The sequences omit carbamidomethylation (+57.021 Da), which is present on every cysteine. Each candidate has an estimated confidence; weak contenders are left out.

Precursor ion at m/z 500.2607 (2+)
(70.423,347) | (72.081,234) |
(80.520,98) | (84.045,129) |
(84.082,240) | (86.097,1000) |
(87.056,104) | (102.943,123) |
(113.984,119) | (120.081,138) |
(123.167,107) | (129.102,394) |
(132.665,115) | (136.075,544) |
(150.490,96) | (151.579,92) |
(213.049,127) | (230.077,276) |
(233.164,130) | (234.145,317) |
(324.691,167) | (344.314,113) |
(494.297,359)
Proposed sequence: DNYIFISK, probability 0.90
Modifications: none
Molecular formula: C47H70N10O14
Theoretical neutral mass: 998.5073 Da
Intensity explained: 65%
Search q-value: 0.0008
Precursor neutral mass: 998.507 Da
Fragment ions: 86.097 [immonium L/I]; 136.075 [immonium Y]; 129.102 [y1-H2O]; 494.297 [y4]; 234.145 [y2]; 230.077 [b2]; 84.082 [immonium K-NH3]; 120.081 [immonium F]; 213.049 [b2-NH3]; 87.056 [immonium N]

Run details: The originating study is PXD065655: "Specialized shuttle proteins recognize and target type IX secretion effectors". This sample is of Flavobacterium johnsoniae origin. Experimental condition: strain: CJ1827 (streptomycin-resistant derivative of ATCC 17061); material: cell lysate; medium: Casitone Yeast Extract (CYE); extract: anti-GFP co-immunoprecipitation after DSSO cross-linking. Protease used: trypsin. Data were collected on Q Exactive Plus. Note that fragments of known charge are reported as if singly charged.